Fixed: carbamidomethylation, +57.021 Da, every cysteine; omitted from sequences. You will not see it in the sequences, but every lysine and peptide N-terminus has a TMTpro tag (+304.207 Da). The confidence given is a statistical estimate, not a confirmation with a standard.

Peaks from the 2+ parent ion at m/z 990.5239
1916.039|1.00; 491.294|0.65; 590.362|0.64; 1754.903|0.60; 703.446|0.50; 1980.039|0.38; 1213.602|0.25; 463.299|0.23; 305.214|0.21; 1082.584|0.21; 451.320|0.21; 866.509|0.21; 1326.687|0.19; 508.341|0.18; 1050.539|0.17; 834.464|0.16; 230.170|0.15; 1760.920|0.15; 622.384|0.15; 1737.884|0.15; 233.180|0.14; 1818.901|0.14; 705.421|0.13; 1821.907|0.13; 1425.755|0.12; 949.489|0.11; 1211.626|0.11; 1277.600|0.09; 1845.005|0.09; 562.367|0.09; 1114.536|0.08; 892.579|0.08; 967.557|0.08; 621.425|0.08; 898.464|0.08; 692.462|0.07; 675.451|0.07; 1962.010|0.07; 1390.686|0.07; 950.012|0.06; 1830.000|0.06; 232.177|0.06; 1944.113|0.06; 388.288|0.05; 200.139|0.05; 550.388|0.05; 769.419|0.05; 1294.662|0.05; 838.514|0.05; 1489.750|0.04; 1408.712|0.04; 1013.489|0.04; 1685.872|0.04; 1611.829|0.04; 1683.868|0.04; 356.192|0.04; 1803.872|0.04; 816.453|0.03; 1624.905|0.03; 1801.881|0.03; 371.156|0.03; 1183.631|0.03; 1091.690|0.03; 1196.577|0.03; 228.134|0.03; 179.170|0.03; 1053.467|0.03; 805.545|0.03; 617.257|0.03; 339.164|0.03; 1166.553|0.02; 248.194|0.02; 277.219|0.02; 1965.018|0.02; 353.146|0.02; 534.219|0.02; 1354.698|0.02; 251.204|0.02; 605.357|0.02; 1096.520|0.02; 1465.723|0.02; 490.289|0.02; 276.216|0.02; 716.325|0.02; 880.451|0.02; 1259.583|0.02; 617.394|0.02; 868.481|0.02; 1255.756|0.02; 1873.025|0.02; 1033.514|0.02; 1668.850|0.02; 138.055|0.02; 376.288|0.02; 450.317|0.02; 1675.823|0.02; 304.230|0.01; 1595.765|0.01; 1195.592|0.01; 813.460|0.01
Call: WVIYTDEM(ox)NGK
ID confidence: 99%
Lower-ranked matches: none in contention
Modifications: oxidation on M8
Molecular formula: C77[13C]14H140N16[15N]4O26S
Precursor mass error: +0.7 ppm
Intensity explained: 58%
Backbone bonds with an ion: 10 of 10
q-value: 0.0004
From protein: NADH dehydrogenase [ubiquinone] 1 alpha subcomplex subunit 12 (NDUFA12, A0A9F5MPC8)
Order not fixed by the main ion series: none
Peak labels:
mz,ion
451.320,y(1)
508.341,y(2)
622.384,y(3)
769.419,y(4)
898.464,y(5)
1013.489,y(6)
1114.536,y(7)
1277.600,y(8)
1390.686,y(9)
1489.750,y(10)
491.294,b(1)
590.362,b(2)
703.446,b(3)
866.509,b(4)
967.557,b(5)
1082.584,b(6)
1211.626,b(7)
605.357,y(3)-NH3
705.421,y(4)-CH4SO
834.464,y(5)-CH4SO
880.451,y(5)-H2O
949.489,y(6)-CH4SO
1050.539,y(7)-CH4SO
1096.520,y(7)-H2O
1213.602,y(8)-CH4SO
1259.583,y(8)-H2O
1326.687,y(9)-CH4SO
1425.755,y(10)-CH4SO
1294.662,b(8)-CH4SO
1408.712,b(9)-CH4SO
1465.723,b(10)-CH4SO
463.299,a(1)
562.367,a(2)
675.451,a(3)
838.514,a(4)
1183.631,a(7)
1980.039,precursor
305.214,whole tag

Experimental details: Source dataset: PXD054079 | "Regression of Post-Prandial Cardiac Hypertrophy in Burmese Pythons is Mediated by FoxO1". This sample is of Python bivittatus origin. Sample details: material: heart ventricle tissue; mixed: pooled feeding timepoints (TMT multiplex). Digestion protease: trypsin. Instrument = Q Exactive HF-X. Fragment m/z values are singly charged equivalents where a charge could be assigned, and as recorded otherwise.